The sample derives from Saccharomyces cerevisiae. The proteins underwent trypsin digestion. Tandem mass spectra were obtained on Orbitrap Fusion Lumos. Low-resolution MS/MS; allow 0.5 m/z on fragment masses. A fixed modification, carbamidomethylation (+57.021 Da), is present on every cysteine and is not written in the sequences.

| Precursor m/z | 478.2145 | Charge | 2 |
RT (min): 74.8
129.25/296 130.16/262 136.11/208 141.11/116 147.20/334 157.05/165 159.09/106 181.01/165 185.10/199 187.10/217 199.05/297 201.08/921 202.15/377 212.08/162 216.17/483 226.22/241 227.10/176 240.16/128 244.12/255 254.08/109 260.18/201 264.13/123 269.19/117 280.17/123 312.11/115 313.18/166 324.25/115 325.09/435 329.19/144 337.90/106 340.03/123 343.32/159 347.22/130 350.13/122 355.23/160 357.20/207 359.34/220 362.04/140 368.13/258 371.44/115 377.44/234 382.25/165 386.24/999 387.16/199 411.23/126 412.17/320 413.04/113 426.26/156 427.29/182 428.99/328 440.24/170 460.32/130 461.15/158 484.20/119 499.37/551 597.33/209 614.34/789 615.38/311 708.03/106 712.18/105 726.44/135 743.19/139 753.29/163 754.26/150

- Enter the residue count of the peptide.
  It has 8 residues.

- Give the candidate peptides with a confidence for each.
  NEDLGS[+79.9663]LK
Confidence in the match: 0.99

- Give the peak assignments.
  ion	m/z
y1	147.20
a2	216.17
b2	244.12
y2	260.18
y3-98	329.19
y4-98	386.24
y4-98 isotope	387.16
y3	427.29
prec-98^2	428.99
y4	484.20
y5-98	499.37
y5	597.33
y6-98	614.34
y6-98 isotope	615.38

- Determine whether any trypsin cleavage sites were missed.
  Zero missed sites.